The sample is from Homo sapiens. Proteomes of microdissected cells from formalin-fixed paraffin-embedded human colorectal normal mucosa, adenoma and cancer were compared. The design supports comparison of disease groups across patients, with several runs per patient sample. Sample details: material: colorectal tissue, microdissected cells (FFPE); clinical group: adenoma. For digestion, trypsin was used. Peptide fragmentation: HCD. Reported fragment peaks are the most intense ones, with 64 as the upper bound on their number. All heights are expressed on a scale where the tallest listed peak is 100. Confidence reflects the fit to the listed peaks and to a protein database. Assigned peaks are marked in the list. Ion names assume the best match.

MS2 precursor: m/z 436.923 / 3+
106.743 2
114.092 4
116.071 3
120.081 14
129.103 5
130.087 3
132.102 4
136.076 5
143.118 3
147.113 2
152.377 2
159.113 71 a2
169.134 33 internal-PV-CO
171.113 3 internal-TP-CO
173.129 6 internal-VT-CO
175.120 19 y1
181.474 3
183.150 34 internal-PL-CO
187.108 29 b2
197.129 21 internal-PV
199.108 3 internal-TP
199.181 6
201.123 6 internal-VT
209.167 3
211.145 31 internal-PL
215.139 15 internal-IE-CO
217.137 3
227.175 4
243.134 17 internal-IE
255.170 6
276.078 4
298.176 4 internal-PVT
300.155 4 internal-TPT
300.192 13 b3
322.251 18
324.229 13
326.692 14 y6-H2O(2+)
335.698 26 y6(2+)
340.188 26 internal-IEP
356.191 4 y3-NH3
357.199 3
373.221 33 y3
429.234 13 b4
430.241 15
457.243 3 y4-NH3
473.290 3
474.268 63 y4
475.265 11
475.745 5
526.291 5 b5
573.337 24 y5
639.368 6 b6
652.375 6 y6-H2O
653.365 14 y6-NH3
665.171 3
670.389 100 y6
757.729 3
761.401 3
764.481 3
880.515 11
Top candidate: SVIEPLPVTPTR (0.99)
Mods: none
Elemental formula: C59H101N15O18
Intensity explained: 79%
Backbone bonds with an ion: 9 of 11
Protein match: Serine/threonine-protein kinase PAK 1 (PAK1, Q13153)
Taxon: Homo sapiens
Stretches of unproven order: S1-V2, P10-T11